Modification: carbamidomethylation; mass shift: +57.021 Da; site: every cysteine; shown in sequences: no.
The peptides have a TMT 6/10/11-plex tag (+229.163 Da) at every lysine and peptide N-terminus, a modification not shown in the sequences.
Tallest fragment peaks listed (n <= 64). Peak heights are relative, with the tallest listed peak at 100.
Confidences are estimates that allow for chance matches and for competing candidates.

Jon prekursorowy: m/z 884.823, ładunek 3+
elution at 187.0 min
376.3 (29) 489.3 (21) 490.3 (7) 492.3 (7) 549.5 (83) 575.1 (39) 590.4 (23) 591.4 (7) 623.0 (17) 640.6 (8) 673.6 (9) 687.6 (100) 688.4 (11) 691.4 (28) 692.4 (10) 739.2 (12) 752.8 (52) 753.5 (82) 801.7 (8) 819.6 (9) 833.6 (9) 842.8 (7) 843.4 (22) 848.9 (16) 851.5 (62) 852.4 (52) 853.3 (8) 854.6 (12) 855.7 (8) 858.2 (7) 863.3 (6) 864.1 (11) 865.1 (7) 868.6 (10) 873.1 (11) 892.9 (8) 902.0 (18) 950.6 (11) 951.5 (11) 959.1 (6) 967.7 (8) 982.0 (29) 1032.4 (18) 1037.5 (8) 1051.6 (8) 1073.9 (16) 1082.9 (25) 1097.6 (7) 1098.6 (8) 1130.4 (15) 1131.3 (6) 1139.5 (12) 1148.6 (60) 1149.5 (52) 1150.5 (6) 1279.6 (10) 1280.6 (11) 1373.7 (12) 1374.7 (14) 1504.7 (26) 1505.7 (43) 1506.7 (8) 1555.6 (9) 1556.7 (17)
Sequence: RIELIQDFEMPTVCTTIK (99%)
Modified residues: only the fixed ones; Chemical formula: C112[13C]8H200N26[15N]2O34S2; Monoisotopic mass: 2651.4432 Da; Cleavages seen: 13 of 17; Protein match: Nucleolar protein 10 (NOL10, Q9BSC4); Protein's organism: Homo sapiens; Observed mass: 2651.447 Da
Fragment annotation: 376.3 -> y1; 489.3 -> y2; 590.4 -> y3; 691.4 -> y4; 851.5 -> y5; 950.6 -> y6; 1051.6 -> y7; 1148.6 -> y8; 575.1 -> y8++; 1279.6 -> y9; 640.6 -> y9++; 854.6 -> b5; 492.3 -> b6++; 1097.6 -> b7; 549.5 -> b7++; 623.0 -> b8++; 1373.7 -> b9; 687.6 -> b9++; 1504.7 -> b10; 752.8 -> b10++; 801.7 -> b11++; 1032.4 -> b15++; 1082.9 -> b16++; 1139.5 -> b17++; 842.8 -> b12-H2O++; 490.3 -> y2 13C; 591.4 -> y3 13C; 692.4 -> y4 13C; 855.7 -> b5 13C; 1149.5 -> y8 13C

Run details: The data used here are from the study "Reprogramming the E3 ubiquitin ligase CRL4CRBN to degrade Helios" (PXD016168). The material is from Homo sapiens. Sample conditions: run type: fraction series; strain: Jurkat; material: cells; health: T-cell acute lymphoblastic leukemia cell line; time: 4 hours; tmt channels: vehicle (DMSO) x3, ALV1 1 µM, ALV2 1 µM; fraction: 4. Protein cleavage by trypsin. Note that the data were acquired on Orbitrap Fusion Lumos with CID fragmentation. Low-resolution MS/MS; allow 0.5 m/z on fragment masses.